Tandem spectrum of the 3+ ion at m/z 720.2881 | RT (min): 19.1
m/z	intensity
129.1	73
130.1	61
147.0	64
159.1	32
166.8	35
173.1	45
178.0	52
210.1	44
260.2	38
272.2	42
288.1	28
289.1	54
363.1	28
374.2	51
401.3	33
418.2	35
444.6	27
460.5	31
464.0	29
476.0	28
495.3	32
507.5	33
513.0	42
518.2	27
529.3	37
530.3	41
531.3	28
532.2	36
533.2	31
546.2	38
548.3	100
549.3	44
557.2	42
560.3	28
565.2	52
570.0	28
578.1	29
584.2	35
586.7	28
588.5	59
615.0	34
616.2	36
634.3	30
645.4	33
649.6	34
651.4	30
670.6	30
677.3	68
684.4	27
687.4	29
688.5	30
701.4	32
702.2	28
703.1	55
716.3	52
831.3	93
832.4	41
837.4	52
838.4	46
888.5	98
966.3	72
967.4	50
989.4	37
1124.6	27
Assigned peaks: 147.0: y1, 374.2: y3, 548.3: y4, 677.3: y5, 837.4: y6, 966.3: y7, 1124.6: y9, 634.3: y17^3+, 701.4: y19^3+, 645.4: b7, 716.3: b8, 831.3: b9, 888.5: b10, 444.6: b10^2+, 518.2: b11^2+, 129.1: y1-18, 530.3: y4-18, 560.3: a6, 260.2: y2 or b3, 549.3: y4 13C, 832.4: b9 13C, 967.4: y7 13C
Match: GSDRDGGADGM(+15.99)SAEC(+57.02)EC(+71.04)NIK (very likely)
Modified residues: oxidation on M11, carbamidomethylation on C15 and propionamide on C17 | Molecular formula: C80H131N27O37S3 | Explained intensity: 43% | Source protein: Desmoglein-1 (DSG1, Q02413) | Protein positions: 239-258 | Species: Homo sapiens | Order not shown by the fragments: S2-D3, R4-G7, S12-A13, N18-I19

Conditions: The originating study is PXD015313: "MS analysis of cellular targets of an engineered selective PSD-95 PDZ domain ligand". The sample was taken from Rattus norvegicus. Experimental condition: strain: Sprague-Dawley; material: brain lysate pull-down; extract: streptavidin pull-down, in-gel tryptic digest. The protein sample was treated with trypsin for digestion. Instrument and fragmentation method: Orbitrap Fusion Lumos, HCD. Expect fragment mass errors of up to 0.5 m/z.